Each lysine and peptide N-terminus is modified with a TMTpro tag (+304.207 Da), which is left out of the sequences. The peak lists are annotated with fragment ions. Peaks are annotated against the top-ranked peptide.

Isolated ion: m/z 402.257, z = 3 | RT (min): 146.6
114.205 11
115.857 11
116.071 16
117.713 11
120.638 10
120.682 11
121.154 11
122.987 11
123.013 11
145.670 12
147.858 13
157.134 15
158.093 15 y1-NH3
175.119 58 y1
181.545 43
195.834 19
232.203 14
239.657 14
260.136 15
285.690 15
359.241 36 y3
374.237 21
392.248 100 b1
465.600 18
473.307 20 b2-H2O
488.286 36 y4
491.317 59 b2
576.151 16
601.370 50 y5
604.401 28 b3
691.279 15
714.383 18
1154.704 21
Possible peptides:
#1 SVLLEAIR [0.99]
Bond coverage: 6 of 7
Source protein: Actin-binding protein WASF1 (Wasf1, Q8R5H6)
Residues: 499-506
Taxon: Mus musculus
Observed mass: 1203.749 Da
Order taken from the database: A6-I7

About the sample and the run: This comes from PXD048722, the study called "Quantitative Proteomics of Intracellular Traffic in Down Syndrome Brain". Organism of origin: Mus musculus. Experimental condition: strain: Ts65Dn x B6C3F1 offspring; material: cerebral cortex synaptic fraction; extract: Triton-insoluble synaptic fraction. Protease used: trypsin. These spectra were measured on Orbitrap Fusion.